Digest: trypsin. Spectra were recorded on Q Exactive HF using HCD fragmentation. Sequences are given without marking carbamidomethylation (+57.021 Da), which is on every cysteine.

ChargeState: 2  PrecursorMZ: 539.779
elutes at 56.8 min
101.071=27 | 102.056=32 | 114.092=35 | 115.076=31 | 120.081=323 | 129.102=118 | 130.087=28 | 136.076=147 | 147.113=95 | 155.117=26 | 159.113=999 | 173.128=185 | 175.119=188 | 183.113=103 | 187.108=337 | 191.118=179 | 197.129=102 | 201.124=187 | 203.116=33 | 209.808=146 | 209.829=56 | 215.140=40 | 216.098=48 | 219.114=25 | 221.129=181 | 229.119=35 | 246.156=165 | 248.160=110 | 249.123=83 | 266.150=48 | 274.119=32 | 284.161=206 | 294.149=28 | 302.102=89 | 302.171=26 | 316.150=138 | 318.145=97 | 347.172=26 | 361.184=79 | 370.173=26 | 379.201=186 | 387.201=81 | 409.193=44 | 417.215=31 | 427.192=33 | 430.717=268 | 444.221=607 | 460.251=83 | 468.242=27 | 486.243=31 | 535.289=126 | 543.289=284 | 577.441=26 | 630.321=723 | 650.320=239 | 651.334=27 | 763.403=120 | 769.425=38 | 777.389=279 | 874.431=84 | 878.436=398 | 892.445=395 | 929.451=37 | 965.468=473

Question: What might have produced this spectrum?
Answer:
1) ISTFSVGPDR | 99%

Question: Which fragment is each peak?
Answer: 120.081 = Imm-F; 173.128 = a2; 175.119 = y1; 183.113 = b2-H2O; 201.124 = b2; 221.129 = int. TF-CO; 249.123 = int. TF; 284.161 = b3-H2O; 302.171 = b3; 370.173 = y3-NH3; 387.201 = y3; 427.192 = y4-NH3; 430.717 = y8-H2O^2+; 444.221 = y4; 543.289 = y5; 630.321 = y6; 777.389 = y7; 878.436 = y8; 965.468 = y9
Another precursor seems to contribute: SVEIDGVMTK (2+, m/z 539.78): 147.113 = y1; 187.108 = b2; 248.160 = y2; 316.150 = b3; 379.201 = y3; 535.289 = y5; 650.320 = y6; 763.403 = y7; 892.445 = y8